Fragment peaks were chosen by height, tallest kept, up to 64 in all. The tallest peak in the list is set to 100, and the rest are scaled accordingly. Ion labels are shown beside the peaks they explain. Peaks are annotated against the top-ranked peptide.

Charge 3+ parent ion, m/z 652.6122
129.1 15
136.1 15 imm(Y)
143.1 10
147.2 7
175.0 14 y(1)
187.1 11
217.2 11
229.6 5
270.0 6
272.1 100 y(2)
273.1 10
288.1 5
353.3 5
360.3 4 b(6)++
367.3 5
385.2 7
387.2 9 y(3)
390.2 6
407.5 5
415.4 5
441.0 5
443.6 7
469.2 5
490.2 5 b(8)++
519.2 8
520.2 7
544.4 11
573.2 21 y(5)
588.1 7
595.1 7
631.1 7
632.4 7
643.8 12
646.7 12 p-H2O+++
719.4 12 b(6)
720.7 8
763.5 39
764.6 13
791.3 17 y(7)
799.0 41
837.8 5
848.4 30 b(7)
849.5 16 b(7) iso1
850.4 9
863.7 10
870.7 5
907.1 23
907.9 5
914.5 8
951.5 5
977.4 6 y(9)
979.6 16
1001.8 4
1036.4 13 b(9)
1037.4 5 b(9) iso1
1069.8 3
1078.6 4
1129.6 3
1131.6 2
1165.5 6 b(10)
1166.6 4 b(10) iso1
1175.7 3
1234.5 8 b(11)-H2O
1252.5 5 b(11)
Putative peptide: VRGQYDEMGESMADDPR
Assignment confidence: high, 99%
Elemental formula: C78H122N24O31S2 | Monoisotopic mass: 1954.8149 Da | Matched intensity: 43% | Cleavages seen: 10 of 16 | Observed mass: 1954.815 Da | Stretches of unproven order: V1-D6, A13-D14

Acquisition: Source species: Mus musculus. Brain subcellular fractionation gave CHAPS-solubilised synaptic membranes; co-IP used anti-CTNND2 or IgG cross-linked to protein G magnetic beads; on-bead trypsin/LysC digestion; C18 StageTip desalting; LC-MS/MS on an Orbitrap Fusion. Experimental condition: strain: Swiss; material: brain synaptic membrane fraction; time: postnatal day 15. Proteolysis: trypsin. Instrument = Orbitrap Fusion; fragmentation = HCD. MS2 resolution: low (0.5 m/z tolerance).